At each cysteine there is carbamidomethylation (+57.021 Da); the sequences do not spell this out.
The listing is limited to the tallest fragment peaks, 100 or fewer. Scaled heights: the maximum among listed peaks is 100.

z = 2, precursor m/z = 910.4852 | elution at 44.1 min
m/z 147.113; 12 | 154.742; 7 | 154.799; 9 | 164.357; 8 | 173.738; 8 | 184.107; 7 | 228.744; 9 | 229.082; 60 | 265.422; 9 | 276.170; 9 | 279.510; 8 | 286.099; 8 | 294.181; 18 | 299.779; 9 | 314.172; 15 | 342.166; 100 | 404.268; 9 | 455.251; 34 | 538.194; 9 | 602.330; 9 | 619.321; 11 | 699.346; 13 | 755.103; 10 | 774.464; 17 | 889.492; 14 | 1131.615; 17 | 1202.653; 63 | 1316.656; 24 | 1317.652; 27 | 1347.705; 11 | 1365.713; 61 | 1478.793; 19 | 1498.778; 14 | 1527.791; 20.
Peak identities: 147.113 = y1; 294.181 = y2; 774.464 = y6; 889.492 = y7; 1131.615 = y9; 1202.653 = y10; 1365.713 = y11; 1478.793 = y12; 229.082 = b2; 342.166 = b3; 455.251 = b4; 1316.656 = b11; 276.170 = y2-18; 1347.705 = y11-18; 314.172 = a3; 1317.652 = b11+i
Ranking:
* (+42.01)-ADLLYAEIDRNPLFK (probable, 90%)
Modifications: acetylation on the N-terminus
Elemental formula: C84H130N20O25
Calculated monoisotopic mass: 1818.9516 Da
Precursor error: +2.3 ppm
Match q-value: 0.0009
Neutral mass: 1818.956 Da

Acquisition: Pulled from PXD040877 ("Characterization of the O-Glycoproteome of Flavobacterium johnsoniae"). The sample originates from Flavobacterium johnsoniae UW101. Sample details: strain: UW101; extract: SDS-PAGE gel bands, trypsin digest. Peptides were produced with trypsin as the protease. Spectrometer: Orbitrap Fusion Lumos.